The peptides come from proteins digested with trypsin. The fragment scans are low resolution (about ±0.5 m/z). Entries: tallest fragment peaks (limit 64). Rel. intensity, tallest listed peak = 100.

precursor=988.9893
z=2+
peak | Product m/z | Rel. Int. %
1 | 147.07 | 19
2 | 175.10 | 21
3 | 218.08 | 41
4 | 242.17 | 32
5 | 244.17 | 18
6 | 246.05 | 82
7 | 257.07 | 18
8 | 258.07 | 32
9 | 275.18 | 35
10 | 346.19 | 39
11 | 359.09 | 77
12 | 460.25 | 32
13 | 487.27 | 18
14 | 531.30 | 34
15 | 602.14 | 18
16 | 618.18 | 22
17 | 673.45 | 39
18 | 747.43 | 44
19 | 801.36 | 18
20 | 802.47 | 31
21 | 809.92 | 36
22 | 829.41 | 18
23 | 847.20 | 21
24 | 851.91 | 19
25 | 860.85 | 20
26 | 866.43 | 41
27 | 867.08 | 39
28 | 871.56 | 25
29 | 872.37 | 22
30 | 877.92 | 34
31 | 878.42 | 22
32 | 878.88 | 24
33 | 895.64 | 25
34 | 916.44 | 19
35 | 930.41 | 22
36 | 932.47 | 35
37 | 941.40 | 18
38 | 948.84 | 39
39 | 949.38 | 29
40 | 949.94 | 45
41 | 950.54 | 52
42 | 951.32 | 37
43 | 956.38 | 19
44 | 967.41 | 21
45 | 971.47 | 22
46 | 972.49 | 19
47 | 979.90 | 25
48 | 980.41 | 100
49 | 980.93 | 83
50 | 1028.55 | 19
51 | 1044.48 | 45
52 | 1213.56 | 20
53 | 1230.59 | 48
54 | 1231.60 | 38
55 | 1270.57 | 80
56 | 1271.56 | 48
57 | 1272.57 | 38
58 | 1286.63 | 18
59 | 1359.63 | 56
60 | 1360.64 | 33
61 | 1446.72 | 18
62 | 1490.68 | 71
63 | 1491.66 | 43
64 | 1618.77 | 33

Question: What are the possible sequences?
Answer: NMLKMEWNKEAAANAQK
Match probability: 99%

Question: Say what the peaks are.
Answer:
y_1 147.07
a_2 218.08
b_2 246.05
y_2-H2O 257.07
y_2 275.18
y_3 346.19
b_3 359.09
y_4 460.25
b_4 487.27
y_5 531.30
y_6 602.14
b_5 618.18
y_7 673.45
b_6 747.43
y_8 802.47
y_14^2 809.92
b_15^2 851.91
y_15^2 866.43
b_7-NH3 916.44
y_9 930.41
parent-H2O^2 980.41
parent-NH3^2 980.93
y_10 1044.48
y_11-NH3 1213.56
y_11 1230.59
y_11 isotope 1231.60
b_10-H2O 1286.63
y_12 1359.63
y_12 isotope 1360.64
b_12 1446.72
y_13 1490.68
y_13 isotope 1491.66
y_14 1618.77

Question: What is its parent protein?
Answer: Cysteine-rich secretory protein 3 (CRISP3, P54108), residues 59 to 75.

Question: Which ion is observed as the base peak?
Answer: Assignment for m/z 980.41: parent-H2O^2, i.e. the whole peptide after loss of water.